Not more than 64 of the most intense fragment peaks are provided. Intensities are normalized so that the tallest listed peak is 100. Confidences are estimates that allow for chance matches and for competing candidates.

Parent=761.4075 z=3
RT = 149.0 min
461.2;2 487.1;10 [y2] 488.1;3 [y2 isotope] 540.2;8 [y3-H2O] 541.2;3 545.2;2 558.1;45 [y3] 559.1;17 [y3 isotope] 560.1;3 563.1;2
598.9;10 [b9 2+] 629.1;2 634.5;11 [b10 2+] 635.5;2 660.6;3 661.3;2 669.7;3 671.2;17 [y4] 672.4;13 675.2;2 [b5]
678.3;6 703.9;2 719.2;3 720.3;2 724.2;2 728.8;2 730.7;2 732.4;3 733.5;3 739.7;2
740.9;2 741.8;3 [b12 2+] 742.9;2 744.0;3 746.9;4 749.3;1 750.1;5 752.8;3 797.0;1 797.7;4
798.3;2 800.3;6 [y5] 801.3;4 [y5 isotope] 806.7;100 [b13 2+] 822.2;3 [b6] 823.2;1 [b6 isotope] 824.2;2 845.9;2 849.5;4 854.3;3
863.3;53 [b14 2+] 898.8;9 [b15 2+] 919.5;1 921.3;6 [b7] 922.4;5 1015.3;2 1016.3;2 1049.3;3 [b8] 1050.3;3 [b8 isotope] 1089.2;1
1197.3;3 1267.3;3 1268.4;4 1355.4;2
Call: [+229.1629]-STGEAFVQFASQEIAE[-18.0106]K[+229.1629]
Match probability: 0.90
Elemental formula: C97[13C]8H162N22[15N]2O32 | Error: +0.5 ppm | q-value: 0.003

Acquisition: Organism(s): Homo sapiens. Sample details: strain: WM3918; material: melanoma cells; genotype: CRKL overexpression; extract: anti-V5 immunoprecipitation; multiplexed groups: V5-tagged CRKL bait (6 replicates) and untagged CRKL control (5 replicates). Digestion enzyme: trypsin. Fragment spectra were generated by CID and measured on Orbitrap Fusion Lumos. Fragment masses are of low resolution, good to about 0.5 m/z.